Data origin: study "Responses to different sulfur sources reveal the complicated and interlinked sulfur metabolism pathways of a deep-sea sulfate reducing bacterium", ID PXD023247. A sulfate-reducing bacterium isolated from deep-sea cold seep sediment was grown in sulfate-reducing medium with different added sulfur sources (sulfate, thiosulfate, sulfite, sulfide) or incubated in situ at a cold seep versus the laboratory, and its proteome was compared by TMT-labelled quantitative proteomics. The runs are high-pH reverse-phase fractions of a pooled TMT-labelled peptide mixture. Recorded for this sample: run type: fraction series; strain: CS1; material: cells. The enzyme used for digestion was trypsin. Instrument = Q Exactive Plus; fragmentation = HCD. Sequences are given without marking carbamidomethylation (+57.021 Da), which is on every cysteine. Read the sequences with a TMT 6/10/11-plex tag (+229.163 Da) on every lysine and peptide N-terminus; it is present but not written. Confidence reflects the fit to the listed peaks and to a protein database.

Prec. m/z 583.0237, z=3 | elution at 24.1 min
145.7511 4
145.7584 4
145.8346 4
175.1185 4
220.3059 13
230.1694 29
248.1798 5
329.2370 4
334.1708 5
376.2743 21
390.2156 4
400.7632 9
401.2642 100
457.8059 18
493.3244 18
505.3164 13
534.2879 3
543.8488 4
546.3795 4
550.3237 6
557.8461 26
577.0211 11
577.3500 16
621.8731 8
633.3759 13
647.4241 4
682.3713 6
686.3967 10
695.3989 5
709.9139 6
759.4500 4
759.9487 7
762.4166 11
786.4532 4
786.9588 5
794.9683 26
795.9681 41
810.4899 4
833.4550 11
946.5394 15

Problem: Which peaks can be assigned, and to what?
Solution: y1 +K 376.2743, y2 +E 505.3164, y3 +Q 633.3759, y4 +E 762.4166, y5 +A 833.4550, y6 +I 946.5394, y8(2+) +KD 709.9139, b1 +V 329.2370, b3(2+) +KD 401.2642, b4(2+) +I 457.8059, b5(2+) +A 493.3244, b6(2+) +E 557.8461, b7(2+) +Q 621.8731, b8(2+) +E 686.3967, prec-18(3+) 577.0211, prec-17(3+) 577.3500, intact tag 230.1694

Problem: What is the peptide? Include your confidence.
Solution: VKDIAEQEK 0.99

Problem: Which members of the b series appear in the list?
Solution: b1, b3, b4, b5, b6, b7 and b8.

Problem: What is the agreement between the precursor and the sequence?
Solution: m/z (calc) = 583.0238; error = -0.2 ppm.

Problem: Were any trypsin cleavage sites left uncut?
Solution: The number of missed sites is 1: after K2.

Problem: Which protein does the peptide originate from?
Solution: Translation initiation factor IF-2 (infB, A0A6P1ZGM7), residues 840 to 848.